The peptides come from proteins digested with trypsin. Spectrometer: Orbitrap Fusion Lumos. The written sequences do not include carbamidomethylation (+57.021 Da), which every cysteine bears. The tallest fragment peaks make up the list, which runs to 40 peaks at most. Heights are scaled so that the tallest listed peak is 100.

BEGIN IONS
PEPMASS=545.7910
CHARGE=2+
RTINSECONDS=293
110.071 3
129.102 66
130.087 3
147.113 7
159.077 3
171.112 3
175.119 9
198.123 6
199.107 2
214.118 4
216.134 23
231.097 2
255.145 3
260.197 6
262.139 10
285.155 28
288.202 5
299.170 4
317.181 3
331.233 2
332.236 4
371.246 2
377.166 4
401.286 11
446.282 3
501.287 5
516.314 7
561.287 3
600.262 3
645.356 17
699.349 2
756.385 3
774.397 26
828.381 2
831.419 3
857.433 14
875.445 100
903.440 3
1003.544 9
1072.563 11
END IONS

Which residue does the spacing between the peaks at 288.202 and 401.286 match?
It works out to 113.084, which fits leucine or isoleucine (L/I) (residue mass 113.084).

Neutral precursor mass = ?
In daltons, 1089.567, from (m/z − 1.00728) × 2.

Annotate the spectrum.
m/z 175.119: y1 +R
m/z 288.202: y2 +L
m/z 401.286: y3 +I
m/z 516.314: y4 +D
m/z 645.356: y5 +E
m/z 774.397: y6 +E
m/z 875.445: y7 +T
m/z 1003.544: y8 +K
m/z 216.134: b2 +SK
m/z 317.181: b3 +T
m/z 756.385: y6-H2O
m/z 857.433: y7-H2O
m/z 198.123: b2-H2O
m/z 199.107: b2-NH3
m/z 299.170: b3-H2O
m/z 231.097: TE internal

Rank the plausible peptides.
SKTEEDILR
Reliability: 0.99

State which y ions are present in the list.
y1, y2, y3, y4, y5, y6, y7 and y8.

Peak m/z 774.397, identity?
The peak at m/z 774.397 is y6: the last 6 residues (EEDILR), charge 1+.

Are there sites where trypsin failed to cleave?
After K2; 1 in total.

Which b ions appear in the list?
b2 and b3.